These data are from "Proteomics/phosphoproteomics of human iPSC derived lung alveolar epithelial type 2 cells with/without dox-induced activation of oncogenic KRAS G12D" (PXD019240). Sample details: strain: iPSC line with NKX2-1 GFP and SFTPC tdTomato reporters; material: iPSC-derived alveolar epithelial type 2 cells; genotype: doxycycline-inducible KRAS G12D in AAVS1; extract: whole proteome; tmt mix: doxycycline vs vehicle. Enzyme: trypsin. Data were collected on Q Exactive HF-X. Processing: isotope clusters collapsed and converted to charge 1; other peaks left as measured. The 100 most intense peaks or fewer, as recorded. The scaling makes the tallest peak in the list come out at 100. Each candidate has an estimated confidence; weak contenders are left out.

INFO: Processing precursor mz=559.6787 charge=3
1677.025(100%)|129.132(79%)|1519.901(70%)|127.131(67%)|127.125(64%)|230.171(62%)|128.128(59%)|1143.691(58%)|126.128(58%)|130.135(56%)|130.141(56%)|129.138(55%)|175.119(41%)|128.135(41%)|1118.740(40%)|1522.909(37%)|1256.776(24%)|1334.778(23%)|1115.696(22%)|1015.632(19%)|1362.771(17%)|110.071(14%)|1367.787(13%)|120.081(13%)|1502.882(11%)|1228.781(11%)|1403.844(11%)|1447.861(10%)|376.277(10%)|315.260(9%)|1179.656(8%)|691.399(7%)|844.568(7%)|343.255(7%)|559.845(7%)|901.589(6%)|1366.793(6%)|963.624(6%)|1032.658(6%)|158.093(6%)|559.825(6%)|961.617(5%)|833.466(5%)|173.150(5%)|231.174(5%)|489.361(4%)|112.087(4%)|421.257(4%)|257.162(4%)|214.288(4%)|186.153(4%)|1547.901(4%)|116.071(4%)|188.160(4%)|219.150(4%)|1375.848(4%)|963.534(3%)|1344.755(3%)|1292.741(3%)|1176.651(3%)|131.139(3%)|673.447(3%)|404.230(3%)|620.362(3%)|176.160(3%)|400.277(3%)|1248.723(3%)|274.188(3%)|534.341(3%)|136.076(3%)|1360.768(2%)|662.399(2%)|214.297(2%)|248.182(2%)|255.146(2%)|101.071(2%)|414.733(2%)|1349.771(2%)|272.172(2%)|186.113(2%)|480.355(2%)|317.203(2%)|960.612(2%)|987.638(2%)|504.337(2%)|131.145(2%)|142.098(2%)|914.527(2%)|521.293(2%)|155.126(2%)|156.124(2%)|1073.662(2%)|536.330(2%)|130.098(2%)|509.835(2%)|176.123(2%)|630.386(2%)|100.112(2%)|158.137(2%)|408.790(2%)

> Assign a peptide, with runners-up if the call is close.
(tmt)-IGSK(tmt)GNQIFVR
Estimated probability: 99%

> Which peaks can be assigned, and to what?
101.071 -> Q immonium; 112.087 -> R-NH3 immonium; 120.081 -> F immonium; 126.128 -> reporter ion; 127.125 -> reporter ion; 127.131 -> reporter ion; 128.128 -> reporter ion; 128.135 -> reporter ion; 129.132 -> reporter ion; 129.138 -> reporter ion; 130.135 -> reporter ion; 130.141 -> reporter ion; 131.139 -> reporter ion; 131.145 -> reporter ion; 158.093 -> y1-NH3; 175.119 -> y1; 176.123 -> y1 13C; 230.171 -> whole tag; 231.174 -> whole tag 13C; 257.162 -> y2-NH3; 274.188 -> y2; 315.260 -> a1; 343.255 -> b1; 400.277 -> b2; 404.230 -> y3-NH3; 421.257 -> y3; 534.341 -> y4; 662.399 -> y5; 833.466 -> y7; 844.568 -> b4; 901.589 -> b5; 987.638 -> a6; 1015.632 -> b6; 1115.696 -> a7; 1143.691 -> b7; 1228.781 -> a8; 1256.776 -> b8; 1334.778 -> y10; 1375.848 -> a9; 1403.844 -> b9; 1677.025 -> p

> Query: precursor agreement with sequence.
The error is +0.2 ppm, given a calculated m/z of 559.6786.